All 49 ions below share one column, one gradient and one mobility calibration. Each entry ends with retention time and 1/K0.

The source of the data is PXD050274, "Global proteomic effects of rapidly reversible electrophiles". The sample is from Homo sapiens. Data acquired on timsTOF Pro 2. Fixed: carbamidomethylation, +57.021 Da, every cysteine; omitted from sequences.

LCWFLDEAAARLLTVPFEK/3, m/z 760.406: 53.5 min, 1/K0 1.022
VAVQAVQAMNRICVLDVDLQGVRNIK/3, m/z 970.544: 40.1 min, 1/K0 1.184
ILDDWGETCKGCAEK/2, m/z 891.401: 25.4 min, 1/K0 1.095
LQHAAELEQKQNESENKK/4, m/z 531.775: 13.5 min, 1/K0 0.789
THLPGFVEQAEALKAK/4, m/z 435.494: 30.2 min, 1/K0 0.783
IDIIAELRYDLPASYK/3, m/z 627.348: 43.6 min, 1/K0 0.869
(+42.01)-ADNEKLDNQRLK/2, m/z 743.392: 18.7 min, 1/K0 1.005
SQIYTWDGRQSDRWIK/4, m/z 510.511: 29.2 min, 1/K0 0.815
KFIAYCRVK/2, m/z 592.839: 18.5 min, 1/K0 0.940
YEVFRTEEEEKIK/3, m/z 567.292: 23.2 min, 1/K0 0.835
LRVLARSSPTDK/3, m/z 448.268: 16.9 min, 1/K0 0.792
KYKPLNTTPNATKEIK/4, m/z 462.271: 17.4 min, 1/K0 0.829
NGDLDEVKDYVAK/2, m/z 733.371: 27.5 min, 1/K0 1.024
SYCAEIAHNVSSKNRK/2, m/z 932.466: 17.5 min, 1/K0 1.151
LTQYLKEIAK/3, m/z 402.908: 26.4 min, 1/K0 0.728
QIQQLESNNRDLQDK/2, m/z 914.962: 20.4 min, 1/K0 1.118
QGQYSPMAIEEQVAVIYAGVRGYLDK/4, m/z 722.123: 54.0 min, 1/K0 0.971
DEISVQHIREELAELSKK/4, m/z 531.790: 37.7 min, 1/K0 0.763
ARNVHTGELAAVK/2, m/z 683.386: 16.1 min, 1/K0 0.978
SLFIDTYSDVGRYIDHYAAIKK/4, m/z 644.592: 40.7 min, 1/K0 0.858
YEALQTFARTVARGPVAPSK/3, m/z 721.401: 32.0 min, 1/K0 0.950
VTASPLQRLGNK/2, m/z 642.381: 23.1 min, 1/K0 0.954
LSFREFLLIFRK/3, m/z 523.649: 44.7 min, 1/K0 0.799
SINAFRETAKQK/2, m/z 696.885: 16.7 min, 1/K0 0.978
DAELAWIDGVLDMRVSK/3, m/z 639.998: 47.7 min, 1/K0 0.895
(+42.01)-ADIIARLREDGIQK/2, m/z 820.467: 39.1 min, 1/K0 1.098
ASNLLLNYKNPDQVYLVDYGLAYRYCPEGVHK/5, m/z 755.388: 39.1 min, 1/K0 0.975
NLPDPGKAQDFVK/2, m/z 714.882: 27.0 min, 1/K0 1.003
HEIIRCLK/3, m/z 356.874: 17.1 min, 1/K0 0.710
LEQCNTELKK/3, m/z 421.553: 14.9 min, 1/K0 0.711
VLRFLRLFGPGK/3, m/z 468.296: 35.7 min, 1/K0 0.782
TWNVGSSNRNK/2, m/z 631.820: 16.6 min, 1/K0 0.940
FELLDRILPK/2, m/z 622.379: 39.4 min, 1/K0 0.961
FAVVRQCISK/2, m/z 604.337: 21.7 min, 1/K0 0.946
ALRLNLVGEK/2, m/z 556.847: 27.7 min, 1/K0 0.916
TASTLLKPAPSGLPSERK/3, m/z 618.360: 23.5 min, 1/K0 0.959
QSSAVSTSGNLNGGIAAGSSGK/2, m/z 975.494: 22.7 min, 1/K0 1.125
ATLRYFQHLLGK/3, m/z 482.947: 32.3 min, 1/K0 0.772
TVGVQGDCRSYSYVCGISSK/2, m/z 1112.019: 26.6 min, 1/K0 1.197
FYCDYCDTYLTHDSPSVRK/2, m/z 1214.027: 27.7 min, 1/K0 1.251
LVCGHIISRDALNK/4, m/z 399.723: 22.4 min, 1/K0 0.757
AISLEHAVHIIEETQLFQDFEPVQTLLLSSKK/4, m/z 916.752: 52.8 min, 1/K0 1.114
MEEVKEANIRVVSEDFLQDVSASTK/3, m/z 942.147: 39.8 min, 1/K0 0.984
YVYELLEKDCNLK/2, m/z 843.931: 31.8 min, 1/K0 1.114
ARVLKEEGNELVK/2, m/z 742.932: 18.6 min, 1/K0 0.995
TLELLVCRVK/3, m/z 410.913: 31.1 min, 1/K0 0.757
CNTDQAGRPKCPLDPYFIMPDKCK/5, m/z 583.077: 30.5 min, 1/K0 0.884
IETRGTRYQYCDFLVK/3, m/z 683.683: 28.6 min, 1/K0 0.894
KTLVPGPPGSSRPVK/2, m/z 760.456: 19.4 min, 1/K0 1.013